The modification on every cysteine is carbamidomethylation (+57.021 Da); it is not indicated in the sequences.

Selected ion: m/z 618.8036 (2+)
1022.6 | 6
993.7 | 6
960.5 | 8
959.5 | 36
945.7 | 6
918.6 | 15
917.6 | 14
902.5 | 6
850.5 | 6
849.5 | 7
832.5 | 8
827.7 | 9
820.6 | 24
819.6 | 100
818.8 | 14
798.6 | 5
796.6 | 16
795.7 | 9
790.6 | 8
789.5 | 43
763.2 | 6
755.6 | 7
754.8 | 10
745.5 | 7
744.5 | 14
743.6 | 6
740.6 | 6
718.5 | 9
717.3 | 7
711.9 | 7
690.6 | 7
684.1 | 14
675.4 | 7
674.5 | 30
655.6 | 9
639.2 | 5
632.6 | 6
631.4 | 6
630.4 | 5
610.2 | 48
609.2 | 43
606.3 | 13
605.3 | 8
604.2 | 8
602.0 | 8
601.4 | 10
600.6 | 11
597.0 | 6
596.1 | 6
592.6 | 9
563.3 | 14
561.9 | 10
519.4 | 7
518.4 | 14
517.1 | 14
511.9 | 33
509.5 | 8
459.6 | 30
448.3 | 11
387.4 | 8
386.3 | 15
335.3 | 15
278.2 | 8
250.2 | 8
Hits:
- NYGIDPSAFPR (0.99)
PTMs: none | Elemental formula: C56H81N15O17 | Calculated mass: 1235.5935 Da | Intensity explained: 29% | Bond coverage: 5 of 10 | Observed mass: 1235.593 Da
Ion assignments:
1022.6 | 6 [none]
993.7 | 6 [none]
960.5 | 8 [y9 13C]
959.5 | 36 [y9]
945.7 | 6 [none]
918.6 | 15 [none]
917.6 | 14 [none]
902.5 | 6 [y8]
850.5 | 6 [none]
849.5 | 7 [none]
832.5 | 8 [none]
827.7 | 9 [none]
820.6 | 24 [none]
819.6 | 100 [none]
818.8 | 14 [none]
798.6 | 5 [none]
796.6 | 16 [none]
795.7 | 9 [none]
790.6 | 8 [y7 13C]
789.5 | 43 [y7]
763.2 | 6 [none]
755.6 | 7 [none]
754.8 | 10 [none]
745.5 | 7 [none]
744.5 | 14 [none]
743.6 | 6 [none]
740.6 | 6 [none]
718.5 | 9 [none]
717.3 | 7 [none]
711.9 | 7 [none]
690.6 | 7 [none]
684.1 | 14 [none]
675.4 | 7 [y6 13C]
674.5 | 30 [y6]
655.6 | 9 [none]
639.2 | 5 [none]
632.6 | 6 [none]
631.4 | 6 [none]
630.4 | 5 [none]
610.2 | 48 [parent-H2O²⁺]
609.2 | 43 [none]
606.3 | 13 [none]
605.3 | 8 [none]
604.2 | 8 [none]
602.0 | 8 [none]
601.4 | 10 [none]
600.6 | 11 [none]
597.0 | 6 [none]
596.1 | 6 [none]
592.6 | 9 [none]
563.3 | 14 [b5]
561.9 | 10 [y10²⁺]
519.4 | 7 [none]
518.4 | 14 [none]
517.1 | 14 [none]
511.9 | 33 [none]
509.5 | 8 [none]
459.6 | 30 [none]
448.3 | 11 [b4]
387.4 | 8 [none]
386.3 | 15 [none]
335.3 | 15 [b3]
278.2 | 8 [b2]
250.2 | 8 [a2]

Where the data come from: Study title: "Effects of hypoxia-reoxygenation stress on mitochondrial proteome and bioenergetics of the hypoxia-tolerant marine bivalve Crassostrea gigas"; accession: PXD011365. The sample originates from Magallana gigas. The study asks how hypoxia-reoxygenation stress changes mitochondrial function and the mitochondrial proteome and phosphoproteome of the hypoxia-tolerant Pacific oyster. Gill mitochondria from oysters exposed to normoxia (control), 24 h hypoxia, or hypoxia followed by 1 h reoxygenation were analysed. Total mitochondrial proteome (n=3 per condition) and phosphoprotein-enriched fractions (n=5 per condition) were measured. Recorded for this sample: material: gill mitochondria; extract: phosphoprotein-enriched mitochondrial proteins. Proteins were cut into peptides with trypsin. Low-resolution MS/MS; allow 0.5 m/z on fragment masses.